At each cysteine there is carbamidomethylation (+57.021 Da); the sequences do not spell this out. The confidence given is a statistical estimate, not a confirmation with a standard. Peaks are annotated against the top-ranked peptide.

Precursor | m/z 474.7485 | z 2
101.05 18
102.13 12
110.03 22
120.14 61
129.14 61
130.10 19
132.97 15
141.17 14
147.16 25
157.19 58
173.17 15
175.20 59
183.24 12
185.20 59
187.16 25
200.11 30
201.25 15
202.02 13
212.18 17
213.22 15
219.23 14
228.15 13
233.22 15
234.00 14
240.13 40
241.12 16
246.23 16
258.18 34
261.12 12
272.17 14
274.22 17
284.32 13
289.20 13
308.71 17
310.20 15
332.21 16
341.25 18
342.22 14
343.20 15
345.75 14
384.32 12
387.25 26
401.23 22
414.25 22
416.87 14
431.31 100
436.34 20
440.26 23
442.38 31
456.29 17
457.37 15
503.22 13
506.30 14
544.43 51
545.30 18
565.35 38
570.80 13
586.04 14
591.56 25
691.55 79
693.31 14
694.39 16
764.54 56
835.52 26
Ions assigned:
ion	m/z
imm F	120.14
a2 or y1-18	157.19
y1	175.20
b2	185.20
y3-17	272.17
y3	289.20
b4	384.32
y4	436.34
y5	565.35
y6	693.31
y7	764.54
y8	835.52
Matches: {"LAAQEFGGR": "high"}
Modifications: none
Elemental formula: C41H65N13O13
Theoretical neutral mass: 947.4825 Da
Precursor mass error: -0.0 ppm
Explained intensity: 27%
Cleavages seen: 7 of 8
Protein match: DegV domain-containing protein DR_1986 (DR_1986, Q9RSY3)
Protein positions: 101-109
Measured neutral mass: 947.482 Da
Order taken from the database: none

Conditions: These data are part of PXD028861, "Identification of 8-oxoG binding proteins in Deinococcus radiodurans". Biological source: Deinococcus radiodurans R1 = ATCC 13939 = DSM 20539. Sample details: strain: R1 (ATCC 13939); material: whole-cell lysate; genotype: wild type; treatment: 8-oxoG-modified RNA bait; medium: TGY; time: harvested at OD600 0.8; extract: RNA affinity pull-down eluate. The protein sample was treated with trypsin for digestion. Frag. method: HCD. Expect fragment mass errors of up to 0.5 m/z.